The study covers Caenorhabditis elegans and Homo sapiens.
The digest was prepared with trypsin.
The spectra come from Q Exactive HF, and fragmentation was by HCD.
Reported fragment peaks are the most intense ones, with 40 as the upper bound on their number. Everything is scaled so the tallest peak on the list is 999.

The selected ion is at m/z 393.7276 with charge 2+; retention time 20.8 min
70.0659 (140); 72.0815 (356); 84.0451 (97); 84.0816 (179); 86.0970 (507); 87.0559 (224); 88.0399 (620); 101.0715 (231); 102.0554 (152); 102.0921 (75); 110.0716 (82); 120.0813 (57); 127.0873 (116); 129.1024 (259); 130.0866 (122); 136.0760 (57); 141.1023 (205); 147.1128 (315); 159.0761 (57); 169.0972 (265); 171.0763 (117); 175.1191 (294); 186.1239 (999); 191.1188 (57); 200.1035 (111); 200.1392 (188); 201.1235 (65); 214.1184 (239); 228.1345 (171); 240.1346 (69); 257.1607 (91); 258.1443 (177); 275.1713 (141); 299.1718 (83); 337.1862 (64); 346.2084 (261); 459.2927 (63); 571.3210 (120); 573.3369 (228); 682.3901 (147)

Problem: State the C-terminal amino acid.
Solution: K (lysine).

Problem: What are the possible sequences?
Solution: NVNIAQK
Certainty: almost certain
Other candidates: nothing close

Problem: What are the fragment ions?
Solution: 147.1128 y1; 275.1713 y2; 346.2084 y3; 459.2927 y4; 573.3369 y5; 214.1184 b2; 129.1024 y1-H2O; 130.0866 y1-NH3; 257.1607 y2-H2O; 258.1443 y2-NH3; 87.0559 a1; 186.1239 a2; 200.1035 internal-AQ; 200.1392 internal-NI-CO; 228.1345 internal-NI; 299.1718 internal-NIA; 72.0815 Imm-V; 84.0451 Imm-Q-NH3; 84.0816 Imm-K-NH3; 86.0970 Imm-L/I; 101.0715 Imm-Q

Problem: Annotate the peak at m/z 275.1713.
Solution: At m/z 275.1713 the ion is y2, which denotes the last 2 residues (QK), charge 1+.

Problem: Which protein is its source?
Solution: Large ribosomal subunit protein uL4 (rpl-4, O02056, Caenorhabditis elegans), residues 113 to 119.

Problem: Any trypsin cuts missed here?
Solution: Missed sites: 0.

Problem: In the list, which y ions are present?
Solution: y1, y2, y3, y4 and y5.